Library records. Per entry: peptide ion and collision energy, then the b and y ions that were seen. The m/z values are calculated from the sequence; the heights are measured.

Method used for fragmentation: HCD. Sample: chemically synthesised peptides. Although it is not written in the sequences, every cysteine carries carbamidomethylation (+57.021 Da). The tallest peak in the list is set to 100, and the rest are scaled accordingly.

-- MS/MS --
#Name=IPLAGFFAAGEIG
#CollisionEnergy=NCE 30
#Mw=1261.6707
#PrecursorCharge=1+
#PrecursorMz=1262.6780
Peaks
211.144 68 b(2)
324.228 21 b(3)
395.265 35 b(4)
446.225 9 y(5)
452.287 38 b(5)
599.355 96 b(6)
664.330 15 y(7)
746.424 76 b(7)
817.461 93 b(8)
888.498 56 b(9)
945.519 28 b(10)
1074.562 100 b(11)
1149.594 12 y(12)
1187.646 22 b(12)

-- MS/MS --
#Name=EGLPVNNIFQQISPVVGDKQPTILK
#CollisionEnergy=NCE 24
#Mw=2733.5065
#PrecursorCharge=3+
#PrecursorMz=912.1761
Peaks
187.071 31 b(2)
300.155 19 b(3)
496.277 12 b(5)
500.295 6 y(9)^2
571.381 6 y(5)
647.890 31 y(12)^2
691.406 31 y(13)^2
747.948 12 y(14)^2
811.977 19 y(15)^2
837.446 12 b(8)
876.007 19 y(16)^2
949.541 100 y(17)^2
999.583 12 y(9)
1006.083 25 y(18)^2
1063.104 31 y(19)^2
1120.126 69 y(20)^2
1169.660 12 y(21)^2
1218.187 87 y(22)^2
1294.773 12 y(12)
1381.805 12 y(13)

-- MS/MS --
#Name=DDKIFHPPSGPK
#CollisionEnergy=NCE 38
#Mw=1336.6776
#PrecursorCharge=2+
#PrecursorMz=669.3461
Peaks
147.113 4 y(1)
231.061 1 b(2)
244.166 5 y(2)
301.187 6 y(3)
359.156 5 b(3)
360.195 1 y(7)^2
388.219 5 y(4)
472.240 12 b(4)
485.272 18 y(5)
554.319 2 y(10)^2
582.325 100 y(6)
619.309 2 b(5)
719.383 9 y(7)
756.367 7 b(6)
866.452 11 y(8)
979.536 6 y(9)

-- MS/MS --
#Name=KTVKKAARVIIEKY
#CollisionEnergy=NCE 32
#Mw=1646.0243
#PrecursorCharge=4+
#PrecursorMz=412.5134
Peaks
182.081 100 y(1)
230.150 3 b(2)
293.208 7 b(5)^2
310.176 34 y(2)
329.218 10 b(3)
397.580 10 y(10)^3
439.219 10 y(3)
440.278 17 y(11)^3
446.626 3 b(12)^3
457.313 17 b(4)
473.301 14 y(12)^3
489.324 7 b(13)^3
496.300 14 y(8)^2
506.984 76 y(13)^3
531.819 52 y(9)^2
548.372 14 b(10)^2
552.303 7 y(4)
595.866 24 y(10)^2
604.914 10 b(11)^2
659.914 17 y(11)^2
669.435 21 b(12)^2

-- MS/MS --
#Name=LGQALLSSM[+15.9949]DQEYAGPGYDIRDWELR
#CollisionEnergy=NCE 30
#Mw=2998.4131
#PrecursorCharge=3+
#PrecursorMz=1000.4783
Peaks
171.113 12 b(2)
175.119 12 y(1)
288.203 31 y(2)
299.171 58 b(3)
370.208 58 b(4)
417.246 1 y(3)
483.293 42 b(5)
494.272 13 y(7)^2
596.377 13 b(6)
603.325 39 y(4)
683.409 3 b(7)
710.354 12 y(11)^2
718.352 3 y(5)
738.865 34 y(12)^2
774.384 16 y(13)^2
855.915 23 y(14)^2
917.476 6 b(9)
920.437 12 y(15)^2
984.466 48 y(16)^2
987.537 31 y(7)
1041.979 19 y(17)^2
1115.497 10 y(18)^2
1159.013 34 y(19)^2
1202.529 100 y(20)^2
1259.071 74 y(21)^2
1265.627 3 y(9)
1315.613 35 y(22)^2
1351.132 22 y(23)^2

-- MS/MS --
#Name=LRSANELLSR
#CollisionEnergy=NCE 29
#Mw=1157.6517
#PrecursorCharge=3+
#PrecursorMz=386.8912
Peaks
175.119 19 y(1)
188.121 2 y(3)^2
262.151 35 y(2)
270.192 4 b(2)
271.656 3 b(5)^2
336.177 3 b(6)^2
357.224 10 b(3)
375.235 100 y(3)
428.262 11 b(4)
488.319 24 y(4)
542.305 33 b(5)
617.362 5 y(5)
671.347 56 b(6)
784.431 5 b(7)